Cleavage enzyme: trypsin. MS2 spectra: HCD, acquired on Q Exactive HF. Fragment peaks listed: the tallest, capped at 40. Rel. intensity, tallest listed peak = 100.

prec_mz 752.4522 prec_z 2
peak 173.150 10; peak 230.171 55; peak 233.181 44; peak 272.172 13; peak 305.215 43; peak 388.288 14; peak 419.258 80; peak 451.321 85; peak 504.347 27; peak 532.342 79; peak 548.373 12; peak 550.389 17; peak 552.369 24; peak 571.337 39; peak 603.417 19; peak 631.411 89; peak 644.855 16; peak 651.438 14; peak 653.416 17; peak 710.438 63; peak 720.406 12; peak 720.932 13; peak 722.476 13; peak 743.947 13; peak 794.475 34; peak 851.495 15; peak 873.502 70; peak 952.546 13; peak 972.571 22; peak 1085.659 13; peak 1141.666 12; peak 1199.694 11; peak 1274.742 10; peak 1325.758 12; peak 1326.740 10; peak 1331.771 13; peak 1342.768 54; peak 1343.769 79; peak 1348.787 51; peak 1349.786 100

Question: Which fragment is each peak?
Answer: 451.321 (y1); 552.369 (y2); 653.416 (y3); 710.438 (y4); 873.502 (y5); 972.571 (y6); 1085.659 (y7); 419.258 (b1); 532.342 (b2); 631.411 (b3); 794.475 (b4); 851.495 (b5); 952.546 (b6); 504.347 (a2); 603.417 (a3); 743.947 (parent-NH3++); 305.215 (intact tag)

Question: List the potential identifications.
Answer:
#1 [TMTpro]-NLVYGTTK[TMTpro]: fairly confident, 90%